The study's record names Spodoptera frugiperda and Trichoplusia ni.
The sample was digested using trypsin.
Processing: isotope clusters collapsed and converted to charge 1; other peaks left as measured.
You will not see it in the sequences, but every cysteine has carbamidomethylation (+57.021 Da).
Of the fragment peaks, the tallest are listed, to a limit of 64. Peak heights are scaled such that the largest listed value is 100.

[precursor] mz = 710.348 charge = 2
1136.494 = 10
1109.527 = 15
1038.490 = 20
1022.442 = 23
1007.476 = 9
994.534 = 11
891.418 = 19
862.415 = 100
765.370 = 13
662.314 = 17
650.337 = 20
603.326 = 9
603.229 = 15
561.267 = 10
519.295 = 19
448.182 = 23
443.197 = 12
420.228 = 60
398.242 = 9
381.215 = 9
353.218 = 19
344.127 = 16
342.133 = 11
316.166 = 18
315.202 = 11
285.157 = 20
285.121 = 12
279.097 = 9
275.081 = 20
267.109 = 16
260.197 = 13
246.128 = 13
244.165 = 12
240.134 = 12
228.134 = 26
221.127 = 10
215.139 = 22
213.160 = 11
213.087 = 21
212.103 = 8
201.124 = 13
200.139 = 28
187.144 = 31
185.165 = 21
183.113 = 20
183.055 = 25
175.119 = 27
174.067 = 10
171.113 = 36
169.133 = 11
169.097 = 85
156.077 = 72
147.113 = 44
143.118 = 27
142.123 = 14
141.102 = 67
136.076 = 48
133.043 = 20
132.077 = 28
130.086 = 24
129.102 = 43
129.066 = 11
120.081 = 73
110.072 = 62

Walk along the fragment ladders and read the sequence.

Charge 2+ and m/z 710.348 put the neutral mass of the precursor at 1418.681 Da.

The y ladder begins at 19.018 (water plus a proton) and is read from the C-terminus:
y1 147.113: +128.095 = K
y2 260.197: +113.084 = L/I
y3 420.228: +160.031 = C(+57.02)
y4 519.295: +99.067 = V
y5 650.337: +131.042 = M
y6 765.370: +115.033 = D
y7 862.415: +97.045 = P
y8 1022.442: +160.027 = C(+57.02)
y9 1136.494: +114.052 = N
Gap between the last y ion and the whole peptide (MH+): 283.19 = residues not identified by this step

b-ion ladder, read starting at the N-terminus, from a single proton (1.007):
b2 171.113: +170.106 = a gap that fits A + V, or G + L/I (order open)
b4 398.242: +227.129 = a gap that fits A + R, or L/I + N, or Q + V (order open)

b 171.113 plus y 1136.494 differs from the neutral mass plus two protons by 113.09 = L/I

Putting the steps together: <170.106>LNCPDMVCLK. This is not a full sequence. Each L may be isoleucine.

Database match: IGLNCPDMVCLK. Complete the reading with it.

170.106: IG, 170.106 by calculation
The whole peptide comes to 1418.672 Da, against 1418.681 measured.

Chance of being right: 90%
Identified fragments: 129.102 -> y1-H2O | 130.086 -> y1-NH3 | 133.043 -> immonium C(cam) | 143.118 -> a2 | 147.113 -> y1 | 171.113 -> b2 | 260.197 -> y2 | 285.157 -> internal GLN | 344.127 -> internal PDM | 381.215 -> b4-NH3 | 398.242 -> b4 | 420.228 -> y3 | 443.197 -> internal PDMV | 519.295 -> y4 | 603.229 -> internal PDMVC | 650.337 -> y5 | 765.370 -> y6 | 862.415 -> y7 | 1022.442 -> y8 | 1136.494 -> y9